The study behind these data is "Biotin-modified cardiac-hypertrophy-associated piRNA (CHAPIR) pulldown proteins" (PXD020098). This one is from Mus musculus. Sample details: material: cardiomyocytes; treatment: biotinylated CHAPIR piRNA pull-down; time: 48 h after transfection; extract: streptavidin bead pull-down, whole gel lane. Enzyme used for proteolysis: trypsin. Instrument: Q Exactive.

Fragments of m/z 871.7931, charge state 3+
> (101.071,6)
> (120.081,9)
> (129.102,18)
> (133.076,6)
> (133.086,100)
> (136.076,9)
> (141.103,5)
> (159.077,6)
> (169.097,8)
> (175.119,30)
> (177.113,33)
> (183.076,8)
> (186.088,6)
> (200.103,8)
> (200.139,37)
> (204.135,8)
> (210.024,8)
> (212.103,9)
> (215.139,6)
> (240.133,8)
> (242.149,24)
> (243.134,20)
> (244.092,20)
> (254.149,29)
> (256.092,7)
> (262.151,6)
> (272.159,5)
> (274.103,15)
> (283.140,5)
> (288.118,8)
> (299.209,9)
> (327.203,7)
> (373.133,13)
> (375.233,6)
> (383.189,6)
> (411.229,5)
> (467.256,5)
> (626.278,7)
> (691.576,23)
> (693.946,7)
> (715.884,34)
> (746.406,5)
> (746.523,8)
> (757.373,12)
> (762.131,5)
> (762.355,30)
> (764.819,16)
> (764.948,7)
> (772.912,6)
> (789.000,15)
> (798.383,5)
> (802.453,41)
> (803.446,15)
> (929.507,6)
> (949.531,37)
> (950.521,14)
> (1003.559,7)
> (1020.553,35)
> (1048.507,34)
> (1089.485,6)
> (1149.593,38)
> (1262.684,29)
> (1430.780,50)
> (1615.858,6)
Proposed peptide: GTLEDQIIQANPALEAFGNAK[Carbamidomethyl]TVR (prob. 0.70)
What each peak is:
> (101.071,6) = imm. Q
> (120.081,9) = imm. F
> (129.102,18) = n/a
> (133.076,6) = n/a
> (133.086,100) = n/a
> (136.076,9) = n/a
> (141.103,5) = n/a
> (159.077,6) = b2
> (169.097,8) = n/a
> (175.119,30) = y1
> (177.113,33) = n/a
> (183.076,8) = n/a
> (186.088,6) = n/a
> (200.103,8) = n/a
> (200.139,37) = n/a
> (204.135,8) = n/a
> (210.024,8) = n/a
> (212.103,9) = n/a
> (215.139,6) = n/a
> (240.133,8) = n/a
> (242.149,24) = n/a
> (243.134,20) = n/a
> (244.092,20) = n/a
> (254.149,29) = b3-18
> (256.092,7) = n/a
> (262.151,6) = n/a
> (272.159,5) = b3
> (274.103,15) = n/a
> (283.140,5) = int(ANP)
> (288.118,8) = n/a
> (299.209,9) = n/a
> (327.203,7) = n/a
> (373.133,13) = int(EDQ)
> (375.233,6) = y3
> (383.189,6) = b4-18
> (411.229,5) = n/a
> (467.256,5) = n/a
> (626.278,7) = b6-18
> (691.576,23) = n/a
> (693.946,7) = n/a
> (715.884,34) = y13^2
> (746.406,5) = n/a
> (746.523,8) = n/a
> (757.373,12) = b7
> (762.131,5) = n/a
> (762.355,30) = n/a
> (764.819,16) = n/a
> (764.948,7) = n/a
> (772.912,6) = y14^2
> (789.000,15) = n/a
> (798.383,5) = n/a
> (802.453,41) = y7
> (803.446,15) = n/a
> (929.507,6) = n/a
> (949.531,37) = y8
> (950.521,14) = n/a
> (1003.559,7) = n/a
> (1020.553,35) = y9
> (1048.507,34) = n/a
> (1089.485,6) = n/a
> (1149.593,38) = y10
> (1262.684,29) = y11
> (1430.780,50) = y13
> (1615.858,6) = y15